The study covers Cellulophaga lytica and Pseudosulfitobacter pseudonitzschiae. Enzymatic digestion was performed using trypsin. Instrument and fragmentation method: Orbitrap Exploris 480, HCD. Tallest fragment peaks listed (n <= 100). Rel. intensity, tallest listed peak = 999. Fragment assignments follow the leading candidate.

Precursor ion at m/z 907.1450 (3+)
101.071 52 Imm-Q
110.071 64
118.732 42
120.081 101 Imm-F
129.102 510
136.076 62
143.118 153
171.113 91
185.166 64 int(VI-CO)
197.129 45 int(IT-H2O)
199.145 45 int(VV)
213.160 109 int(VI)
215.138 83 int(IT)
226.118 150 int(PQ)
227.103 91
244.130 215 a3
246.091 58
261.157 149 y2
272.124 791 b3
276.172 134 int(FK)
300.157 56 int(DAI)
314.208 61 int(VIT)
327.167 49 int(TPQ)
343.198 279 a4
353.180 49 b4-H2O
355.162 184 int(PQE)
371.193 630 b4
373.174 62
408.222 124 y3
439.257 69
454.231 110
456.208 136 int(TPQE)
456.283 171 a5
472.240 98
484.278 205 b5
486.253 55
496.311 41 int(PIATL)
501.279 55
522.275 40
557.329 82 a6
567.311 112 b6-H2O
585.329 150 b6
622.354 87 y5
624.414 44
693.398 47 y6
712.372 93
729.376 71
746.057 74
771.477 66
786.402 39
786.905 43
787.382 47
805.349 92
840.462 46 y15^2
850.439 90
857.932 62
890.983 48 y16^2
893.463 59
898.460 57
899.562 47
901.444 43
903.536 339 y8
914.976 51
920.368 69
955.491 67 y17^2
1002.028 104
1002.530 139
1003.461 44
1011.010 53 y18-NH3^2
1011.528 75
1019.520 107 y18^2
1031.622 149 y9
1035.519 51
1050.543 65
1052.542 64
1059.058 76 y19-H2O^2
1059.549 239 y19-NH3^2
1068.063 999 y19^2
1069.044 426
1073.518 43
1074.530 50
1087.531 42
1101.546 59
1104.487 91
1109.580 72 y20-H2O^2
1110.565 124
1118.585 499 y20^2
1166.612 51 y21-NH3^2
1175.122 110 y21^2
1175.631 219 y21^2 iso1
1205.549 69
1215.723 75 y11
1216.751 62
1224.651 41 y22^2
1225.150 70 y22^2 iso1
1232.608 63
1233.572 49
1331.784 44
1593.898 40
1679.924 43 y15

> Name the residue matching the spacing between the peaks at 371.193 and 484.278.
It works out to 113.085, which fits leucine or isoleucine (L/I) (residue mass 113.084).

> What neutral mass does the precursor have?
M = (m/z − 1.00728) × 3 = 2718.413 Da.

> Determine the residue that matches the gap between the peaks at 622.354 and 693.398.
The step is 71.044; alanine (A) has residue mass 71.037 and matches it.

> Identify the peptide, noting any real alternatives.
N(deam)GVVITPQETSFDDAIKPIATLFKN (98%)